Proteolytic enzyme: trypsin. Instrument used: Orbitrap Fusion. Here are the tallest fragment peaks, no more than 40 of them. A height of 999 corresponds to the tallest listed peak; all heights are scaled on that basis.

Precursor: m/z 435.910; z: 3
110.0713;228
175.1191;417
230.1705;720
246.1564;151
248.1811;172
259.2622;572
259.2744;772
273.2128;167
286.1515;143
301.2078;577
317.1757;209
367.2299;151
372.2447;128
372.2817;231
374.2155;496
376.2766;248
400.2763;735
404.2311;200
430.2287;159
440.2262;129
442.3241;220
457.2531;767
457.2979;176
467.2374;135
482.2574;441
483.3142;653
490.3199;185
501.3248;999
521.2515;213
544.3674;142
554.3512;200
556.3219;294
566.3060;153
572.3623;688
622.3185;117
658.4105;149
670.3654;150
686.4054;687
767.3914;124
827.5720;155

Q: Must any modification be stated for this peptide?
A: Yes. What should be reported: a TMT 6/10/11-plex tag on the N-terminus and oxidation on M7.

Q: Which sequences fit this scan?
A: [TMT6plex]-AVTANVM[Oxidation]AQR [99%]

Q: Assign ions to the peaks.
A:
- y1 +R, 175.1191
- y3 +AQ, 374.2155
- y4 +M[Oxidation], 521.2515
- b1 +[TMT6plex]-A, 301.2078
- b2 +V, 400.2763
- b3 +T, 501.3248
- b4 +A, 572.3623
- b5 +N, 686.4054
- y2-NH3, 286.1515
- y4-CH4SO, 457.2531
- y5-CH4SO, 556.3219
- y6-CH4SO, 670.3654
- b3-H2O, 483.3142
- b4-H2O, 554.3512
- a1, 273.2128
- a2, 372.2817
- a4, 544.3674
- a5, 658.4105
- whole tag, 230.1705

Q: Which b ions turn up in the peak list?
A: b1, b2, b3, b4 and b5.

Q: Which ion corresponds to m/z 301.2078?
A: That peak, m/z 301.2078, is b1: the first residue (A), charge 1+.

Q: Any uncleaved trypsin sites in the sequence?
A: Missed sites: 0.

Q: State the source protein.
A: scyllo-inositol 2-dehydrogenase (NADP(+)) IolW (iolW, O32223), residues 203 to 212.